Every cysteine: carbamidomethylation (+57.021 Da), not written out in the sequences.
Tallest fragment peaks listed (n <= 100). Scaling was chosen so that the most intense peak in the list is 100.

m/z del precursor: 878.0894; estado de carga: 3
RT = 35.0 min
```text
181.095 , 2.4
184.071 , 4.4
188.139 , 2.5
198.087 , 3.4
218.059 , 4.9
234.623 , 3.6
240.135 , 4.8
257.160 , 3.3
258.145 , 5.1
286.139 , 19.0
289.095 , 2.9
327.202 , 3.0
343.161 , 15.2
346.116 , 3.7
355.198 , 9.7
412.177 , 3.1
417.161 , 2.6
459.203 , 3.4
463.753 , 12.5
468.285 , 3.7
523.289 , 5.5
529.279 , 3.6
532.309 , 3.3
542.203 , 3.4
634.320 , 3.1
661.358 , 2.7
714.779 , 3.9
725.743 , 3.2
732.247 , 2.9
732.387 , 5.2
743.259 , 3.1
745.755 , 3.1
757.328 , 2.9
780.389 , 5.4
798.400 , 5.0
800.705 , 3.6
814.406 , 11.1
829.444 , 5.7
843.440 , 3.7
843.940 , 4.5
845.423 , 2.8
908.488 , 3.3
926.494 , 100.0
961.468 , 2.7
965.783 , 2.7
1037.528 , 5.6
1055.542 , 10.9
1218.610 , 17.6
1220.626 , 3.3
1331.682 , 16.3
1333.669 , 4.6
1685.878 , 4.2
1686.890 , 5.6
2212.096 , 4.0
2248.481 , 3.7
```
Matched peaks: [(532.309, "y4"), (661.358, "y5 +E"), (732.387, "y6 +A"), (829.444, "y7 +P"), (926.494, "y8 +P"), (463.753, "y8²⁺"), (1055.542, "y9 +E"), (1218.610, "y10 +Y"), (1331.682, "y11 +L"), (1685.878, "y15"), (843.440, "y15²⁺"), (286.139, "b2 +(carb)-EL"), (343.161, "b3 +G"), (257.160, "y2-H2O"), (908.488, "y8-H2O"), (1037.528, "y9-H2O"), (542.203, "b5-H2O"), (258.145, "a2"), (218.059, "int. GC"), (289.095, "int. CGA"), (346.116, "int. GCGA"), (355.198, "int. PSGI"), (468.285, "int. PSGIL"), (523.289, "int. PPAEK"), (843.940, "y15²⁺ iso1"), (1686.890, "y15 iso1")]
Ranking:
- (carb)-ELGCGAASGTPSGILYEPPAEKEQK, 0.90
Formula: C112H178N30O41S; Calculated mass: 2631.2486 Da; Mass error: -0.9 ppm; Intensity explained: 72%; From protein: CD5 antigen-like (CD5L, O43866); Protein positions: 64-88; Measured neutral mass: 2631.246 Da

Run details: The sample was taken from Homo sapiens. Sample details: material: lung tissue; clinical group: adjacent non-tumor lung; method: label-free LC-MS/MS, Q Exactive, basic reversed-phase fractionation; fraction: bRPLC fraction 10. Protease for the digest: trypsin. Fragmentation = HCD.